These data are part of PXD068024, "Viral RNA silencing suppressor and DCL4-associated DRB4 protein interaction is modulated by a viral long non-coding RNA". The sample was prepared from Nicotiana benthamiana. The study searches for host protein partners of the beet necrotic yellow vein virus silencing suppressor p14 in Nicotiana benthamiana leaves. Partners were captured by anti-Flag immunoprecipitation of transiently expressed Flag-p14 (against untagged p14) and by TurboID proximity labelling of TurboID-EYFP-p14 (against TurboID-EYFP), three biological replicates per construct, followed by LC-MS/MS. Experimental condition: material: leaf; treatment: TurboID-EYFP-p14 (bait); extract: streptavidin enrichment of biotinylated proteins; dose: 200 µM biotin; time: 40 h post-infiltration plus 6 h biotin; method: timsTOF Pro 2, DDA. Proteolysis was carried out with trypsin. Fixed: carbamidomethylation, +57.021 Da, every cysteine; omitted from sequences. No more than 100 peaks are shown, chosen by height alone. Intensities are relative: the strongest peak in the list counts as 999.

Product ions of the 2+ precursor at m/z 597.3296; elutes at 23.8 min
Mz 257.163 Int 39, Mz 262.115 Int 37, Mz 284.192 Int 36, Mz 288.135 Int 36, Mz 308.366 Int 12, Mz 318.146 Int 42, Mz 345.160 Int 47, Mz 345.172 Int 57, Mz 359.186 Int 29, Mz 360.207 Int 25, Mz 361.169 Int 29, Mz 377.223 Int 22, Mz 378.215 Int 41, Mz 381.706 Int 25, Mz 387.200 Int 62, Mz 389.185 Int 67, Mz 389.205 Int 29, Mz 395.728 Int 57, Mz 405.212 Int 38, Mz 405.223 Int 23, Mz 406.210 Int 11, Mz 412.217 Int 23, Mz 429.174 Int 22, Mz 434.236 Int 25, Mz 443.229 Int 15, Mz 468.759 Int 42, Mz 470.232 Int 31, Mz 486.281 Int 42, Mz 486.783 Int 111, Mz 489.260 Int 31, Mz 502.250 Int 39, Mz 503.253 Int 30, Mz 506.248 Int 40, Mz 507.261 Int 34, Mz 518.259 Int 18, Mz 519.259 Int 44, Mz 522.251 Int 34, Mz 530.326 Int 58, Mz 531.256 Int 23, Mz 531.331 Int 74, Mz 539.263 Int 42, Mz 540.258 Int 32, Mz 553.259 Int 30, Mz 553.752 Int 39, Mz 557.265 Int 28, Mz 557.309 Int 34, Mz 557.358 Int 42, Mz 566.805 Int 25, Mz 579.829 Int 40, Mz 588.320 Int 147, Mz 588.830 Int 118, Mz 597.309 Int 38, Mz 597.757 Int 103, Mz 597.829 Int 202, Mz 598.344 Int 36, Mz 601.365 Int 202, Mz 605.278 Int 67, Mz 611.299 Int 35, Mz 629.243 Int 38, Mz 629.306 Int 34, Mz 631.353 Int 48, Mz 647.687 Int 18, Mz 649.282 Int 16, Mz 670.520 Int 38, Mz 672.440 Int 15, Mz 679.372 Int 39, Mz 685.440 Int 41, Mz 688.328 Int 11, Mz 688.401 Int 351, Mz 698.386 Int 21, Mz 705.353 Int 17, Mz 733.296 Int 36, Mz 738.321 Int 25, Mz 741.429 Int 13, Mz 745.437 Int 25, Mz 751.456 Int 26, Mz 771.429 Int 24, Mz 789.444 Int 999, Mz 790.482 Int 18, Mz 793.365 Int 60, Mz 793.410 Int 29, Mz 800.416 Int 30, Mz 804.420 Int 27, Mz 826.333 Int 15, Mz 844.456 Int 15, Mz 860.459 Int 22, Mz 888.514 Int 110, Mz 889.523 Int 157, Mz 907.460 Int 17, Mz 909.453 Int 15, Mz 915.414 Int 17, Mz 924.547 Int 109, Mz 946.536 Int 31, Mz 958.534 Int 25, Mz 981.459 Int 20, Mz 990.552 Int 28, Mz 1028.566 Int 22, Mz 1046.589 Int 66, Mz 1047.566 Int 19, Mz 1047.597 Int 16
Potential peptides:
1. FGTVTSAEIIR, 0.99
Modifications: none; Molecular formula: C53H88N14O17; Matched intensity: 41%
Ions assigned:
288.135: b3-H2O
387.200: b4-H2O
389.205: int(TVTS)
405.212: b4
486.281: y9-H2O++
530.326: y4
588.320: precursor-H2O++
601.365: y5
688.401: y6
771.429: y7-H2O
789.444: y7
793.365: b8
888.514: y8
1028.566: y10-H2O
1046.589: y10
1047.597: y10 M+1